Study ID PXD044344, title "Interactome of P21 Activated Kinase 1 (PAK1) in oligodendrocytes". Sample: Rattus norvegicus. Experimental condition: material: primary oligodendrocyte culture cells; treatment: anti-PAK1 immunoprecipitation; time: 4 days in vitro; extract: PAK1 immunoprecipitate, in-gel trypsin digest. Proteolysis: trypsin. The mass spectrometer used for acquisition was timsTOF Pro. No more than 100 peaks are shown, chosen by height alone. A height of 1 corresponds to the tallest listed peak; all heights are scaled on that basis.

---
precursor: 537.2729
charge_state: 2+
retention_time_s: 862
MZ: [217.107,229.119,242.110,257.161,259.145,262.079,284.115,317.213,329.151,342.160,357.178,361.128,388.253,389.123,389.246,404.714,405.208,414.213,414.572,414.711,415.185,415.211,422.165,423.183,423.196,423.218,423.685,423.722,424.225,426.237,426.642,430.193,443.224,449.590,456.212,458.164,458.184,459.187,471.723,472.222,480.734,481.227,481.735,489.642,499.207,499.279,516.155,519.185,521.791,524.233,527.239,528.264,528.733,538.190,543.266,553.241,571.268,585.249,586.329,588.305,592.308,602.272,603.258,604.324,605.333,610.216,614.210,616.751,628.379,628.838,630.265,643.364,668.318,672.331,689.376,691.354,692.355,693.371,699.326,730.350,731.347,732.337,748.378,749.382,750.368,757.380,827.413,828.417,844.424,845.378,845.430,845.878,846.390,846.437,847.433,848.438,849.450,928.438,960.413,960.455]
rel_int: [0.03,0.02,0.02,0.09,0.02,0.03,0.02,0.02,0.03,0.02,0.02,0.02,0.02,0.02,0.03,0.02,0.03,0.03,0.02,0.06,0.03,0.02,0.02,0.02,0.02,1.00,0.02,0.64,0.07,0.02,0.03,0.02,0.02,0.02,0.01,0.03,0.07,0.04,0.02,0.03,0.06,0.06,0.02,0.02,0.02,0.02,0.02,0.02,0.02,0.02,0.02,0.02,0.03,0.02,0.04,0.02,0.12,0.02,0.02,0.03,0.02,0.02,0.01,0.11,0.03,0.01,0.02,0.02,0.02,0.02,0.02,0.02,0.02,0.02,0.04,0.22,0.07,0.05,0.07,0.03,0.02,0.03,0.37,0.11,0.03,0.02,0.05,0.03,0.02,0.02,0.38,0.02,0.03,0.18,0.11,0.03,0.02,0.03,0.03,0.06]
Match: LDPGSSELQK, probability 99%
Modified residues: none
Molecular formula: C45H76N12O18
Calculated mass: 1072.5401 Da
Precursor mass error: -8.2 ppm
Protein match: Fatty acid synthase (Fasn, P12785)
Species: Rattus norvegicus
Measured neutral mass: 1072.531 Da
Order not fixed by the main ion series: S6-E7, L8-K10
Assignments:
  229.119 b2
  242.110 int PGS
  257.161 y2-H2O
  388.253 y3
  414.213 y8-H2O²⁺
  414.711 y8-NH3²⁺
  415.211 y8-NH3²⁺ M+1
  423.218 y8²⁺
  423.722 y8²⁺ M+1
  424.225 y8²⁺ M+2
  458.184 int PGSSE
  459.187 int PGSSE M+1
  471.723 y9-H2O²⁺
  472.222 y9-NH3²⁺
  480.734 y9²⁺
  499.279 y4-H2O
  528.264 p-H2O²⁺
  571.268 int PGSSEL
  604.324 y5
  691.354 y6
  692.355 y6 M+1
  748.378 y7
  749.382 y7 M+1
  827.413 y8-H2O
  828.417 y8-H2O M+1
  845.430 y8
  846.437 y8 M+1
  847.433 y8 M+2
  848.438 y8 M+3
  960.455 y9